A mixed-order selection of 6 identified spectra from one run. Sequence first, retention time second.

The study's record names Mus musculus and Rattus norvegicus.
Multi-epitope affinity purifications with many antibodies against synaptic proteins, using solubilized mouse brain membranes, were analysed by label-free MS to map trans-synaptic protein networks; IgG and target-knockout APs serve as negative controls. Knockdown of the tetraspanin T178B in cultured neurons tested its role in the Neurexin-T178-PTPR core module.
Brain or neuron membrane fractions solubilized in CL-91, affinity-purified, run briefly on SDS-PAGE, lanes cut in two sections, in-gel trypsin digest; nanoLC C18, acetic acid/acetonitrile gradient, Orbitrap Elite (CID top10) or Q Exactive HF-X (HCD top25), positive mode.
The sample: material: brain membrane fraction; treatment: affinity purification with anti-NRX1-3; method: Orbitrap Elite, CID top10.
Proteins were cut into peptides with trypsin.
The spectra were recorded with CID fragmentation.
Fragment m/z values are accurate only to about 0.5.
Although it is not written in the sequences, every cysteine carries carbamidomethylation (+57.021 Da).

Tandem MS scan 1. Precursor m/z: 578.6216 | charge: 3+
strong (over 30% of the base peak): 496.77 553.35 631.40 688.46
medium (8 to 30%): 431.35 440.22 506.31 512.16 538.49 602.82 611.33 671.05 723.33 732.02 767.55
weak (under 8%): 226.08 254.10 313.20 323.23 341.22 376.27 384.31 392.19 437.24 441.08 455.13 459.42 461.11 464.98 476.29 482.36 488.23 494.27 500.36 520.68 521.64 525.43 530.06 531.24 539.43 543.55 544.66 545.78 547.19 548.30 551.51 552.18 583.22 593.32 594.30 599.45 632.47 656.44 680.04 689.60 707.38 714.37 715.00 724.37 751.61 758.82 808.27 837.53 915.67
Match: EAASNGVLIQM(ox)EKGDR [99%]
Labelled peaks: b_3-H2O = 254.10, b_4-H2O = 341.22, y_7++ = 440.22, y_8++ = 496.77, y_14-H2O+++ or y_14-NH3+++ = 506.31, b_6-H2O or y_14+++ = 512.16, y_9++ = 553.35, y_10++ = 602.82, b_7-H2O = 611.33, y_11++ = 631.40, y_12++ = 688.46, y_13++ = 732.02, y_14++ = 767.55
RT (min): 29.6

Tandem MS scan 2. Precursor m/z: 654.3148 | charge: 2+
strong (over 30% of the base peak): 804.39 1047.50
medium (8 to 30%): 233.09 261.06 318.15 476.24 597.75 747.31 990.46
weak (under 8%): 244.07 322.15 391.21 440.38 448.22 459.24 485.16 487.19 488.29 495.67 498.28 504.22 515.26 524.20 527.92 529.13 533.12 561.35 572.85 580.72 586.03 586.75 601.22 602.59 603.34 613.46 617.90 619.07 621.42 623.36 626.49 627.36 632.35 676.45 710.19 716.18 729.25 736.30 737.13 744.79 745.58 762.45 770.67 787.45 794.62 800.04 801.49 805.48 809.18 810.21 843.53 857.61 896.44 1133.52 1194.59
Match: IFGWGDFYFR [99%]
Labelled peaks: a_2 = 233.09, b_2 = 261.06, b_3 = 318.15, y_2 = 322.15, a_4 = 476.24, y_3 = 485.16, y_7++ = 495.67, b_4 = 504.22, y_8++ = 524.20, y_9++ = 597.75, y_4 = 632.35, y_5 = 747.31, y_6 = 804.39, y_7 = 990.46, y_8 = 1047.50, b_9 = 1133.52, y_9 = 1194.59
RT (min): 77.6

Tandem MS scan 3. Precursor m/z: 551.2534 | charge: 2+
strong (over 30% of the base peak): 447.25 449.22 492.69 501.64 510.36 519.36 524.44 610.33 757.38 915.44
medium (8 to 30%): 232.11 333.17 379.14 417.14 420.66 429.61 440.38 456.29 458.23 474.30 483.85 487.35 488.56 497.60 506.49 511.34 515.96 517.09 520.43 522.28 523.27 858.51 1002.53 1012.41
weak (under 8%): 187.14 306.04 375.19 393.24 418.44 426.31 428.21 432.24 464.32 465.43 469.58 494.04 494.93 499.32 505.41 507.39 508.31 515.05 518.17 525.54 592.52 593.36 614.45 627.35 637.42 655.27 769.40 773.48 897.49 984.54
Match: VSGTM(ox)YNTGR [99%]
Labelled peaks: b_2 = 187.14, y_2 = 232.11, y_3 = 333.17, y_6++ = 379.14, y_4 = 447.25, y_8++ = 458.23, b_5-H2O = 474.30, y_9++ = 501.64, y_5 = 610.33, a_6 = 627.35, b_6-H2O = 637.42, b_6 = 655.27, y_6 = 757.38, b_7 = 769.40, y_7 = 858.51, y_8-H2O = 897.49, y_8 = 915.44, y_9-H2O = 984.54, y_9 = 1002.53
RT (min): 18.8

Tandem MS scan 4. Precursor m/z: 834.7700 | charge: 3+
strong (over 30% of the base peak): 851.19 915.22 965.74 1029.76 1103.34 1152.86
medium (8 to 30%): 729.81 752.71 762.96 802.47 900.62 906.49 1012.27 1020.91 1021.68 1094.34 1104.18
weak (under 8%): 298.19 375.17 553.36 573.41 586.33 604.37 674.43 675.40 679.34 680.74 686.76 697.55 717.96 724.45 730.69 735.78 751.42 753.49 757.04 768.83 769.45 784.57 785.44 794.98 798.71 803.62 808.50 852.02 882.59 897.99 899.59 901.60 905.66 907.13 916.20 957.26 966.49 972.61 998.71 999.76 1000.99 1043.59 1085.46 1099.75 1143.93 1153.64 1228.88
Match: VVVFQTQPVAENFAFQGSHLQR [99%]
Labelled peaks: b_3 = 298.19, y_4 = 553.36, b_5 = 573.41, b_6 = 674.43, y_6 = 697.55, y_13++ = 752.71, y_20-H2O+++ = 762.96, b_7-H2O = 784.57, b_7 or y_14++ = 802.47, y_7-NH3 = 808.50, y_15++ = 851.19, b_8-NH3 = 882.59, b_8 = 899.59, y_16++ = 915.22, y_17++ = 965.74, y_8 = 972.61, b_9 = 998.71, y_18-H2O++ or y_18-NH3++ = 1020.91, y_18++ = 1029.76, y_9 = 1043.59, y_19-H2O++ = 1094.34, y_19++ = 1103.34, y_20++ = 1152.86
RT (min): 62.8

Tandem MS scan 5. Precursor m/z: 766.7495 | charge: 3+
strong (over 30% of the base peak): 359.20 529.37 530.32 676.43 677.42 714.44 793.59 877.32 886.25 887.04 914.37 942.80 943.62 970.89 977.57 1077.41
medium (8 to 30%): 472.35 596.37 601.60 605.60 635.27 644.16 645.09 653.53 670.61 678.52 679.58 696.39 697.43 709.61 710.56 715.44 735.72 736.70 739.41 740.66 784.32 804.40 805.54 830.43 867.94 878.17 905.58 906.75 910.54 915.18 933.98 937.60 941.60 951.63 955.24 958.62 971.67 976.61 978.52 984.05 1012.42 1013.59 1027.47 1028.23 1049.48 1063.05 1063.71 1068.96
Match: TTLVLWGGLAYM(ox)ATQFGILAR [99%]
Labelled peaks: y_3 = 359.20, y_4 = 472.35, y_5 = 529.37, y_5 13C = 530.32, y_11++ = 644.16, y_6 = 676.43, y_6 13C = 677.42, b_6-H2O = 696.39, b_6 = 714.44, y_7 = 804.40, y_7 13C = 805.54, y_16++ = 886.25, y_8 = 905.58, b_17++ = 914.37, b_9 = 941.60, y_17++ = 942.80, b_18++ = 970.89, y_9 = 976.61, b_20++ = 1063.05
RT (min): 81.9

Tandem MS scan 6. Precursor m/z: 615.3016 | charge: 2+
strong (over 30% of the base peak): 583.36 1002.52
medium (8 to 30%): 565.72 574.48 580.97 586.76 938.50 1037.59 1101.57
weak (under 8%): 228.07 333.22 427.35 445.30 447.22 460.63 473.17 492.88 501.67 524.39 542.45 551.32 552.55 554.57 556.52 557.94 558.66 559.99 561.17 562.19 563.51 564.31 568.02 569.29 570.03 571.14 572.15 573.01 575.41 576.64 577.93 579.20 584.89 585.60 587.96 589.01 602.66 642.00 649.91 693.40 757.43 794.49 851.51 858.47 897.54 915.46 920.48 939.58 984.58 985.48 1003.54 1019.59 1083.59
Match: KVSGTM(ox)YNTGR [99%]
Labelled peaks: y_3 = 333.22, a_5 = 445.30, y_4 = 447.22, y_10++ = 551.32, y_6 = 757.43, y_7 = 858.47, y_8 = 915.46, y_9-H2O = 984.58, y_9 = 1002.52, y_9 13C = 1003.54, b_10-H2O = 1037.59, y_10 = 1101.57
RT (min): 13.2